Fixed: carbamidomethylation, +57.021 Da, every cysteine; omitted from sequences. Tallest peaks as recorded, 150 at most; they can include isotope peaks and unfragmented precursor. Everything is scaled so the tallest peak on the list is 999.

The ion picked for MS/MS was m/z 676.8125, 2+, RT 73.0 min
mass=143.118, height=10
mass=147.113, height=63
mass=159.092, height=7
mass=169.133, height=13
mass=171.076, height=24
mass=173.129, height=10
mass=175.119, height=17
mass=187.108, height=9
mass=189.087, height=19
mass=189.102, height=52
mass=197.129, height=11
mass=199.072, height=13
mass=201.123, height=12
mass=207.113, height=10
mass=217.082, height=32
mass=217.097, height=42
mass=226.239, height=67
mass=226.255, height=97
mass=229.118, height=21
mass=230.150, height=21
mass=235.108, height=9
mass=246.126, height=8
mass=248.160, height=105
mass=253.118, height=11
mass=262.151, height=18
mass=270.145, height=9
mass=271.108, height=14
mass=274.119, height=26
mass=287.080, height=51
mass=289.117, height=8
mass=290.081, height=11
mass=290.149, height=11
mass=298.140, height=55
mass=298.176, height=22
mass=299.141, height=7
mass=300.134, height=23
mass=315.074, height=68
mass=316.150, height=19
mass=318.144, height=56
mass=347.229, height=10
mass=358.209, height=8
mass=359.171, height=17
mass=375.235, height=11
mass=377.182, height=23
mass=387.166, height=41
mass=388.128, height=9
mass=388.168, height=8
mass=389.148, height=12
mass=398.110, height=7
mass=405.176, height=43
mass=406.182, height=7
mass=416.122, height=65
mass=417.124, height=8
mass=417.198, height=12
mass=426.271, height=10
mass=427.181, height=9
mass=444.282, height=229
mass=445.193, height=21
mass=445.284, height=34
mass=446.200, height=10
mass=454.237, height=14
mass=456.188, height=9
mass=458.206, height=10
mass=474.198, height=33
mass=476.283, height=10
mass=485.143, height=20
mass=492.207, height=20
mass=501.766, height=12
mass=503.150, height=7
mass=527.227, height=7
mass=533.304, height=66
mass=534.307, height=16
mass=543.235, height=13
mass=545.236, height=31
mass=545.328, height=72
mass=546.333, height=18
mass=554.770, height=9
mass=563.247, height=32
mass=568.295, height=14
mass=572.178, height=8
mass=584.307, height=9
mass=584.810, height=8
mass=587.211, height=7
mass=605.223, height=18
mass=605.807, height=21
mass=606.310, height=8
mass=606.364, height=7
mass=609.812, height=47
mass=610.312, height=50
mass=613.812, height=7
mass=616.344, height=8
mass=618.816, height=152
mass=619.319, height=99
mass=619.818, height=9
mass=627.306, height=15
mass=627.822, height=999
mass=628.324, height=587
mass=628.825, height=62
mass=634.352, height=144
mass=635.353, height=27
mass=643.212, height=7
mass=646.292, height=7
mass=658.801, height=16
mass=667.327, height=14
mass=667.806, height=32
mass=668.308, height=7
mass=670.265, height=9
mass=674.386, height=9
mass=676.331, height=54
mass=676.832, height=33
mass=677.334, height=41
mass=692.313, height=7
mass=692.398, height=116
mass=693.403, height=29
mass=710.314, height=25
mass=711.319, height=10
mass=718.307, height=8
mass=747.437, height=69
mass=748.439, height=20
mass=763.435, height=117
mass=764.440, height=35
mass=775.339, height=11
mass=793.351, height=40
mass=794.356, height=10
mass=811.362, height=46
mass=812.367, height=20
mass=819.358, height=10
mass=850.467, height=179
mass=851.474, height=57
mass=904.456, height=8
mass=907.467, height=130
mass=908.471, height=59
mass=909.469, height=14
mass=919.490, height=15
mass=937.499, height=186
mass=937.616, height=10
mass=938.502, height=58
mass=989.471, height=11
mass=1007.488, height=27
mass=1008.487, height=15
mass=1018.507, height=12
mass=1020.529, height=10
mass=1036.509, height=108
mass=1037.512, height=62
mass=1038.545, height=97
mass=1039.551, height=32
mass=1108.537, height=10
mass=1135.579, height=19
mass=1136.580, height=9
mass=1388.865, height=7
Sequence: S(+79.97)FTSSAFTPVTK
Est. probability: 99%
Modified residues: phosphorylation on S1
Elemental formula: C58H90N13O22P
Monoisotopic mass: 1351.6061 Da
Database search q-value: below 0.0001
Order not shown by the fragments: S1-F2
Explained peaks:
627.82 prec-H3PO4²⁺
628.32 prec-H3PO4²⁺ iso1
444.28 y4
937.50 y9
850.47 y8
763.44 y7
692.40 y6
248.16 y2
1038.55 y10
545.33 y5
315.07 b2
416.12 b3
147.11 y1
628.83 prec-H3PO4²⁺ iso2
938.50 y9 iso1
851.47 y8 iso1
318.14 b3-H3PO4
287.08 a2
811.36 b8-H3PO4
405.18 b4-H3PO4
217.10 b2-H3PO4
764.44 y7 iso1
445.28 y4 iso1
563.25 b6-H3PO4
667.81 prec-H2O²⁺
1039.55 y10 iso1
693.40 y6 iso1
1007.49 b10-H3PO4
710.31 b7-H3PO4
171.08 int TS-H2O
298.18 int TPV
230.15 y2-H2O
492.21 b5-H3PO4
812.37 b8-H3PO4 iso1
485.14 b4-H2O
189.09 int TS
546.33 y5 iso1
919.49 y9-H2O
1008.49 b10-H3PO4 iso1
169.13 int PV-CO
201.12 int VT
197.13 int PV
426.27 y4-H2O
1020.53 y10-H2O
173.13 int VT-CO
347.23 y3
711.32 b7-H3PO4 iso1
1108.54 b11-H3PO4
388.13 a3
584.31 y11-H2O²⁺
674.39 y6-H2O
572.18 b5-H2O
584.81 y11-H2O²⁺ iso1
417.12 b3 iso1
398.11 b3-H2O
503.15 b4
406.18 b4-H3PO4 iso1
643.21 b6-H2O
668.31 prec-H2O²⁺ iso1

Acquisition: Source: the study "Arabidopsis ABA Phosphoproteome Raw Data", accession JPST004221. Biological source: Arabidopsis thaliana. Phosphopeptides enriched by HAMMOC (hydroxy acid-modified metal oxide chromatography); label-free quantification by data-dependent acquisition on a Q Exactive. Recorded for this sample: strain: Col-0; genotype: wild type; material: root; treatment: abscisic acid (ABA); dose: 50 µM; time: 0 min; extract: phosphopeptide enrichment (HAMMOC). Protease: trypsin. Instrument: Q Exactive; fragmentation: HCD.